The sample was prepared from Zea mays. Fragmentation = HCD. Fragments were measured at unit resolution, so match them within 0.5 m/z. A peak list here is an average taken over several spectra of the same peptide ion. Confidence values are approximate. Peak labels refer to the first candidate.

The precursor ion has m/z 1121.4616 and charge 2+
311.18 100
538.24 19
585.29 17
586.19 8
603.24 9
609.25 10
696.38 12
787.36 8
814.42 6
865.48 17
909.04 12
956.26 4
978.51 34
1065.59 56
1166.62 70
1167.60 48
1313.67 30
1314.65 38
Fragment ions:
  538.24 y4
  609.25 y5
  696.38 y6
  978.51 y9
  1065.59 y10
  1166.62 y11
  1313.67 y12
  603.24 b6-98
  1167.60 y11+i
Putative peptide: EYPSGS[+79.9663]PMFTSNAPSAAYER (confidence 70%); or EYPS[+79.9663]GSPMFTSNAPSAAYER (confidence 15%)
The site of the modification is ambiguous.